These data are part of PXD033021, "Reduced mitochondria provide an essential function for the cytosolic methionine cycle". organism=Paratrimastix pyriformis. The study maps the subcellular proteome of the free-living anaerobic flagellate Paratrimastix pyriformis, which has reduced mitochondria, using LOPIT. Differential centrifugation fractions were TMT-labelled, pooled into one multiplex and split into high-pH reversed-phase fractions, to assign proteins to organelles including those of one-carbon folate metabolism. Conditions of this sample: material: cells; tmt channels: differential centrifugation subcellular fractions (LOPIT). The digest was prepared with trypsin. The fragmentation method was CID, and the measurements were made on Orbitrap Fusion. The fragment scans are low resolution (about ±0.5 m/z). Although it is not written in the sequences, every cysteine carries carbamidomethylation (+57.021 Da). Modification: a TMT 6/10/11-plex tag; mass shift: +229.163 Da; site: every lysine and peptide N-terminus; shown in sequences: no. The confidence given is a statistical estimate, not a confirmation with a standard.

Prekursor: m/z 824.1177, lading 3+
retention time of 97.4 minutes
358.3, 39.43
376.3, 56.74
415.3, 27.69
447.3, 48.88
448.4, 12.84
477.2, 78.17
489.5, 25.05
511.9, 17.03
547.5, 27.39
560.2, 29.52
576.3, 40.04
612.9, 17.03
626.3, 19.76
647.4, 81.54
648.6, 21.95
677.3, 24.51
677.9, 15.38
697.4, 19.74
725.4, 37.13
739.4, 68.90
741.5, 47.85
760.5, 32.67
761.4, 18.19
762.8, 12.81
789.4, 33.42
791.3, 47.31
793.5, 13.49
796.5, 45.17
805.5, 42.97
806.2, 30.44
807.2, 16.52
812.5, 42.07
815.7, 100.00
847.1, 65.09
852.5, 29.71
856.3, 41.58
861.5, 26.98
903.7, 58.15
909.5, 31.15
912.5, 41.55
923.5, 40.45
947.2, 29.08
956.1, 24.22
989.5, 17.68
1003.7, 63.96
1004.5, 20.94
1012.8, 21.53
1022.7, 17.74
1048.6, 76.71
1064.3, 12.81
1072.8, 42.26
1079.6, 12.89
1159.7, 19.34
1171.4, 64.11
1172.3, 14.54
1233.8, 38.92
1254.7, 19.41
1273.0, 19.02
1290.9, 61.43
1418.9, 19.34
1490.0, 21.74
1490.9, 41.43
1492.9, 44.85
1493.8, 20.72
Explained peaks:
* 376.3 = y1+ +K
* 447.3 = y2+ +A
* 560.2 = y3+ +L
* 647.4 = y4+ +S
* 760.5 = y5+ +I
* 861.5 = y6+ +T
* 989.5 = y7+ +Q
* 725.4 = y11++
* 789.4 = y12++ +E
* 1022.7 = b7+
* 511.9 = b7++
* 547.5 = b8++ +A
* 612.9 = b9++ +M
* 677.3 = b10++ +E
* 741.5 = b11++ +Q
* 805.5 = b12++ +Q
* 856.3 = b13++ +T
* 912.5 = b14++ +I
* 956.1 = b15++ +S
* 1012.8 = b16++ +L
* 358.3 = y1-H2O+
* 626.3 = b4-NH3+
* 947.2 = b15-H2O++
* 448.4 = y2+ isotope
* 648.6 = y4+ isotope
* 761.4 = y5+ isotope
Ranking:
1. DQVAIHEAMEQQTISLAK (secure)
Calculated mass: 2469.3303 Da; Intensity explained: 37%; Backbone bonds with an ion: 12 of 17; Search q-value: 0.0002; Precursor neutral mass: 2469.331 Da; Residues whose order the peaks leave open: D1-H6